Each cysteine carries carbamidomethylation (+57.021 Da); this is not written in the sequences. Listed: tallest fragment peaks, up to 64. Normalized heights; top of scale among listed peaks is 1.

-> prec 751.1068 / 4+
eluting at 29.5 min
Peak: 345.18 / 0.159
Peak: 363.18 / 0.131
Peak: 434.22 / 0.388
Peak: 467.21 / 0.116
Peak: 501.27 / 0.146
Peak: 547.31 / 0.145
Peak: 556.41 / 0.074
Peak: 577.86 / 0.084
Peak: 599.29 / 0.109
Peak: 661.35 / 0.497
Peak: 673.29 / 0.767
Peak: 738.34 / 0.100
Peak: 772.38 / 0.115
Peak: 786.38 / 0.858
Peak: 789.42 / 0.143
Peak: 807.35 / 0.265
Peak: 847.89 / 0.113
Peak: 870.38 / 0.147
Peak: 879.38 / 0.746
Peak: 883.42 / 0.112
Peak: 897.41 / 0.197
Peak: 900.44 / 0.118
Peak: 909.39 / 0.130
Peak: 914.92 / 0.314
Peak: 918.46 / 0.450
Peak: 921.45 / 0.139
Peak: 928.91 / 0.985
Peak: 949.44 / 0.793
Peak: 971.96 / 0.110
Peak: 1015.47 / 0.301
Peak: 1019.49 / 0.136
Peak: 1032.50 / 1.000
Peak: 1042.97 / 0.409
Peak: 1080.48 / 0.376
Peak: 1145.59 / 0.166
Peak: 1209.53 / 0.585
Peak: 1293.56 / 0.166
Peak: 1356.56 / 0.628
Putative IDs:
1. TREGNDLYMEM(ox)KESGVINEQNLAESK | toss-up, 50%
2. TREGNDLYMEM(ox)KESGVINEQNIAESK | toss-up, 50%
Leucine and isoleucine cannot be told apart here.
Observed mass: 3000.398 Da
Marked peaks (first sequence): 1032.50 y9; 928.91 b16 2+; 786.38 b7; 949.44 b8; 673.29 b6; 879.38 b15 2+; 1356.56 b11; 1209.53 b10; 661.35 y6; 918.46 y8; 434.22 y4; 1080.48 b9; 1015.47 y9-NH3; 807.35 b13 2+; 1145.59 y10; 345.18 y3-H2O; 870.38 b15-H2O 2+; 547.31 y5; 789.42 y7; 921.45 a8; 363.18 y3; 900.44 y8-H2O; 772.38 y7-NH3; 738.34 b19 3+

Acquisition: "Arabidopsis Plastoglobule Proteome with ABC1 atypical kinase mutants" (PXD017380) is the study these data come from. Sample source (organism): Arabidopsis thaliana. Recorded for this sample: strain: Col-0; time: 2.5 weeks growth; medium: soil, 16 hour photoperiod. Protease used: trypsin. Recorded on Q Exactive.